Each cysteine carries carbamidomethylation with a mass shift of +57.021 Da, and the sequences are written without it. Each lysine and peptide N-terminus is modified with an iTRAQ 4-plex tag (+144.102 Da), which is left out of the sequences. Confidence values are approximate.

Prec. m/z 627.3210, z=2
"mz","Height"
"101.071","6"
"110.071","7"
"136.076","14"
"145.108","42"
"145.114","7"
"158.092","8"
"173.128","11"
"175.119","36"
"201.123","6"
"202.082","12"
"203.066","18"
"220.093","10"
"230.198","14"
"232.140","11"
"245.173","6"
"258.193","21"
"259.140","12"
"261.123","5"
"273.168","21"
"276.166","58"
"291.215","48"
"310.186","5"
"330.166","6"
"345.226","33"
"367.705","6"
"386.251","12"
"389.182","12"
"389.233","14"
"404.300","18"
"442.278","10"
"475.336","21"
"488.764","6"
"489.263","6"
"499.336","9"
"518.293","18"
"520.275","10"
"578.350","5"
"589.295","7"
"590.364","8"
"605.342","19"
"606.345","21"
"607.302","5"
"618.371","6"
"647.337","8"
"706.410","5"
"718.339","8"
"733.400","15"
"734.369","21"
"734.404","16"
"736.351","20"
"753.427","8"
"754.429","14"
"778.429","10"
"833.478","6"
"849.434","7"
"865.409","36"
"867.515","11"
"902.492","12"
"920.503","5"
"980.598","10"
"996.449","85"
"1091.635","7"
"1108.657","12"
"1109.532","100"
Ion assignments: whole tag at 145.11 | y(1)-NH3 at 158.09 | y(1) at 175.12 | a(1) at 230.20 | b(1) at 258.19 | y(2)-NH3 at 259.14 | y(2) at 276.17 | internal-SEL at 330.17 | b(2) at 389.23 | y(4) at 518.29 | b(3) at 520.28 | b(4)-H2O at 589.30 | b(4) at 607.30 | y(5) at 647.34 | b(5)-H2O at 718.34 | y(6) at 734.37 | b(5) at 736.35 | b(6) at 849.43 | y(7) at 865.41 | y(8) at 996.45
Peptide: LMMSELETR (prob. 99%)
Modified residues: only the fixed ones | Chemical formula: C49[13C]3H92N13[15N]O17S2 | Precursor error: -0.2 ppm | Explained intensity: 42% | Bond coverage: 8 of 8 | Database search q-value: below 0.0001 | Protein: Adenylate kinase 4, mitochondrial (Ak4, Q9WUR9) | Measured neutral mass: 1252.627 Da

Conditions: The sample was obtained from Mus musculus. Recorded for this sample: material: sperm; itraq mix: Cmtm4 knockout and wild type. Protein digestion was performed with trypsin. Measurements were performed with Q Exactive as the instrument.